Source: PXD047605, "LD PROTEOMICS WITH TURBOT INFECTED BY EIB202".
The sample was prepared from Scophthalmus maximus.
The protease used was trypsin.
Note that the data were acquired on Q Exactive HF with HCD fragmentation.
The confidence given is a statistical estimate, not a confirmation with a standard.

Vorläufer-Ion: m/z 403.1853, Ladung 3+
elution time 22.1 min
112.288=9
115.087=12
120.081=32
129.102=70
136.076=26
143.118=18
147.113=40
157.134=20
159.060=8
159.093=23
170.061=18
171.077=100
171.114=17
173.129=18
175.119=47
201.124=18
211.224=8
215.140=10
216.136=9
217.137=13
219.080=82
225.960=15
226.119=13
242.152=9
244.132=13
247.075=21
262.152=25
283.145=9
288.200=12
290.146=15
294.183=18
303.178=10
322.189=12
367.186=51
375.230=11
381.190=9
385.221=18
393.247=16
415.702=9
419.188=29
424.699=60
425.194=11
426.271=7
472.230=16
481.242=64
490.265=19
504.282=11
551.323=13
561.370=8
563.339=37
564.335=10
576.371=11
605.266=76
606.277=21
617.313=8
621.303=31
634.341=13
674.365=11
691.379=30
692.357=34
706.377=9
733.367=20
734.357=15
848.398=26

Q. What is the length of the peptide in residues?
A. 9 amino acid residues.

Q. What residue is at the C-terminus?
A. R (arginine).

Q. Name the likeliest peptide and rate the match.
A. DMIDKWEDR (confidence 0.99)

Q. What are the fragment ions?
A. 159.093: W immonium | 175.119: y1 | 219.080: a2 | 247.075: b2 | 290.146: y2 | 367.186: y5^2+ | 419.188: y3 | 424.699: y6^2+ | 481.242: y7^2+ | 605.266: y4 | 733.367: y5 | 848.398: y6

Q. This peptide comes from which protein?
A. Spectrin beta chain (SPTBN1, A0A8D3CHJ4), residues 2034 to 2042; number of other genes with the same peptide: 1.